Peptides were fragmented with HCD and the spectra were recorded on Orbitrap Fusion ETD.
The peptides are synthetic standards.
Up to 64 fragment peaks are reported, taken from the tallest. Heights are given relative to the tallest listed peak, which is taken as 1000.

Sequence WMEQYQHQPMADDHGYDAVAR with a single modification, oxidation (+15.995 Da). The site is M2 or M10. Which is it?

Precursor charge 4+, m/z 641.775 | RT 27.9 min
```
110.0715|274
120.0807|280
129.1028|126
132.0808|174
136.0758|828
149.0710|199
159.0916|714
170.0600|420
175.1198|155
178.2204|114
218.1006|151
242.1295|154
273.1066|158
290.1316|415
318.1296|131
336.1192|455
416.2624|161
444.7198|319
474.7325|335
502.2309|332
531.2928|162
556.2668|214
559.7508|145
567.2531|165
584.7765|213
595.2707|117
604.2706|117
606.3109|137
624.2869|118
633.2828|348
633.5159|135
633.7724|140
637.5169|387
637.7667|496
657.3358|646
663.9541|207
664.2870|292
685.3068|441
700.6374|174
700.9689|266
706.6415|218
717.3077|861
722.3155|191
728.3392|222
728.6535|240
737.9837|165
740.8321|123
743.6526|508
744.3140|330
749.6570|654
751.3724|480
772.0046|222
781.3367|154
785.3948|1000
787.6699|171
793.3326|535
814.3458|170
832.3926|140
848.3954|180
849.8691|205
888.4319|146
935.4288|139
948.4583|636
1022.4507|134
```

M10 is the modified position, so the peptide reads WMEQYQHQPM(ox)ADDHGYDAVAR. The ions y18(3+) at 706.6415, y13(2+) at 717.3077 and y19(3+) at 749.6570 fit M10 and not M2.

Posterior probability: 99%
Peak identities: imm(H) (110.07); imm(Y) (136.08); imm(W) (159.09); y1 (175.12); a2 (290.13); b2 (318.13); internal GYD (336.12); y4 (416.26); y8(2+) (444.72); y9(2+) (502.23); y5 (531.29); y10(2+) (559.75); y11(2+) (595.27); precursor-NH3(4+) (637.52); precursor-NH3(4+) iso1 (637.77); y17(3+) (663.95); y17(3+) iso1 (664.29); y13-CH4SO(2+) (685.31); y18(3+) (706.64); y13(2+) (717.31); y19(3+) (749.66); y7 (751.37); y20(3+) (793.33); y15(2+) (849.87); y8 (888.43)